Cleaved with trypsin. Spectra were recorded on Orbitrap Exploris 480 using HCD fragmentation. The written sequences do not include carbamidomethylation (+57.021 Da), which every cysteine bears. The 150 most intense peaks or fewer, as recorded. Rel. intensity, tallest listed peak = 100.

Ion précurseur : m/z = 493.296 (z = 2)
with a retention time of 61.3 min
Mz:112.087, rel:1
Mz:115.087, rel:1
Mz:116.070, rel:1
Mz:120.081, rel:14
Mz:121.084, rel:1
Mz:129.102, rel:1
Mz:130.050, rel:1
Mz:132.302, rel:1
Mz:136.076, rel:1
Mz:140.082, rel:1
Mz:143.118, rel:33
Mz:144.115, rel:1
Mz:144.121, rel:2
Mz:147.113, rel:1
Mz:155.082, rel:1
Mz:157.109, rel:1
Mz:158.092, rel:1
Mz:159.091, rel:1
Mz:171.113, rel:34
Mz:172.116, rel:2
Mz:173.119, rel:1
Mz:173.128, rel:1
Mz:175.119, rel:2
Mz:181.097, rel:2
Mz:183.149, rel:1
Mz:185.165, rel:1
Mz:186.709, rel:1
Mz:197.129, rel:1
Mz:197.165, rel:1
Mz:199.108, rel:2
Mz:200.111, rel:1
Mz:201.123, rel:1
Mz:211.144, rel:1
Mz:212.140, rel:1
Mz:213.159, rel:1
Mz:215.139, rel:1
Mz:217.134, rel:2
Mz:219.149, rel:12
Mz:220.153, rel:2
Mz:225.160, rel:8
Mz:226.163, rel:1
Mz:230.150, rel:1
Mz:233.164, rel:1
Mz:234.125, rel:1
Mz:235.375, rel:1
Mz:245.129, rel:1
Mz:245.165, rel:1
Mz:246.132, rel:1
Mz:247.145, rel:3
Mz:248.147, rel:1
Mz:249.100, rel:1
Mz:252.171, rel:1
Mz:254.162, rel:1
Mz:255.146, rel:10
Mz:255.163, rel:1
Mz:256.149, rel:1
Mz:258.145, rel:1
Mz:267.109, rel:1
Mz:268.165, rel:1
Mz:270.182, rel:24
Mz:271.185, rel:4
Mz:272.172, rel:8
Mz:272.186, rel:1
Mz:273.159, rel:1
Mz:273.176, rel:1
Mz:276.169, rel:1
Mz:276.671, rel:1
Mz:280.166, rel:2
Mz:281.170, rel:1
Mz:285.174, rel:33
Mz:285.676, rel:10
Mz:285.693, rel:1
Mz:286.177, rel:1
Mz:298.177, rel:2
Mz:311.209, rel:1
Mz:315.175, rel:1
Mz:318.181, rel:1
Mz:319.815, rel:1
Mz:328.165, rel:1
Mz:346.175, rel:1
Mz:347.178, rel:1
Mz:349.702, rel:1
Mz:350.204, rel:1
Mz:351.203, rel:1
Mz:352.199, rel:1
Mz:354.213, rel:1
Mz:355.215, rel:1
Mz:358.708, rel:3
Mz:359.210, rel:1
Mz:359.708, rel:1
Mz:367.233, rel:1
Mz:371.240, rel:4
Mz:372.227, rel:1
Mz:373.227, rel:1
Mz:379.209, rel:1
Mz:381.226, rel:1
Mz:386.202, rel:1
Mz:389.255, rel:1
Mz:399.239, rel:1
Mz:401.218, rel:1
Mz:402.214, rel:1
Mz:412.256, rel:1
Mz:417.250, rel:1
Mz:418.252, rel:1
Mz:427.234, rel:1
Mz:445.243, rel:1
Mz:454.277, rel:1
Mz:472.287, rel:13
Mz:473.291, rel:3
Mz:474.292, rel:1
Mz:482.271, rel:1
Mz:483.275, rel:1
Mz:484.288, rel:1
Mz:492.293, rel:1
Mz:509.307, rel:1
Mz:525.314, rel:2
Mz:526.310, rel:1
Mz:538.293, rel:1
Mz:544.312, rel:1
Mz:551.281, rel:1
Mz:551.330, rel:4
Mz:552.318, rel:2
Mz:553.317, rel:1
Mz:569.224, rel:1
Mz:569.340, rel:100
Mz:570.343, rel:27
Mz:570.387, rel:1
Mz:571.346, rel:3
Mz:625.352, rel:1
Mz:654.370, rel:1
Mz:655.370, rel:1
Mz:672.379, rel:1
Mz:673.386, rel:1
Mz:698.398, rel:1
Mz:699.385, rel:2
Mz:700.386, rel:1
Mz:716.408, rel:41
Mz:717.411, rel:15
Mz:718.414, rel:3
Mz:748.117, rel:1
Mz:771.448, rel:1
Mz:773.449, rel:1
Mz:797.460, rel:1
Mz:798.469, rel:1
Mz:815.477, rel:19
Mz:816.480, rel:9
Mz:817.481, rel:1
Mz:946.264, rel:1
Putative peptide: GIVFPTVPR
Estimated probability: 99%
Close rivals: none close
Modifications: none | Molecular formula: C47H76N12O11 | Matched intensity: 93% | Residues the ladder does not order: G1-I2
Peak labels: y(5)+ (569.34), y(6)+ (716.41), b(2)+ (171.11), a(2)+ (143.12), y(5)++ (285.17), y(5)+ isotope (570.34), b(3)+ (270.18), y(7)+ (815.48), y(6)+ isotope (717.41), Imm-F (120.08), y(4)+ (472.29), int VF-CO (219.15), y(5)++ isotope (285.68), y(2)-NH3+ (255.15), y(7)+ isotope (816.48), y(2)+ (272.17), y(5)-H2O+ (551.33), y(3)+ (371.24), b(3)+ isotope (271.19), y(5)+ 2nd isotope (571.35), int VF (247.15), y(6)+ 2nd isotope (718.41), y(6)++ (358.71), y(4)+ isotope (473.29), b(2)+ isotope (172.12), int PT (199.11), a(2)+ isotope (144.12), y(5)-NH3+ (552.32), int PT-H2O (181.10), int FP-CO (217.13), int PTV-H2O (280.17), y(1)+ (175.12), int VF-CO isotope (220.15), y(6)-NH3+ (699.39), int PTV (298.18), y(6)-H2O+ (698.40), y(3)-NH3+ (354.21), y(7)+ 2nd isotope (817.48), y(5)++ 2nd isotope (286.18), y(6)++ isotope (359.21), int FP (245.13), int VFPT (445.24), Imm-F isotope (121.08), b(3)-H2O+ (252.17), b(4)+ (417.25), Imm-R-NH3 (112.09), y(4)-H2O+ (454.28), y(5)-H2O++ (276.17), y(2)-NH3+ isotope (256.15), int FPT-H2O (328.17), y(6)-NH3+ isotope (700.39), y(2)+ isotope (273.18), y(5)-NH3+ isotope (553.32), a(4)+ (389.26), y(6)-H2O++ (349.70), precursor-H2O++ (484.29), int FPT (346.18), b(4)-H2O+ (399.24), int IV-CO (185.17), int VP (197.13), y(2)-H2O+ (254.16), y(1)-NH3+ (158.09), int TV-CO (173.13), int IV (213.16), y(7)-H2O+ (797.46), int PTV-H2O isotope (281.17), y(7)-H2O+ isotope (798.47), y(4)+ 2nd isotope (474.29), int FP isotope (246.13), y(6)-H2O++ isotope (350.20), int FPT isotope (347.18), int TV (201.12), y(6)++ 2nd isotope (359.71), int VF isotope (248.15), y(1)-H2O+ (157.11), y(3)-NH3+ isotope (355.22), b(4)+ isotope (418.25), y(5)-H2O++ isotope (276.67), b(2)+ 2nd isotope (173.12), int PT isotope (200.11), b(3)+ 2nd isotope (272.19)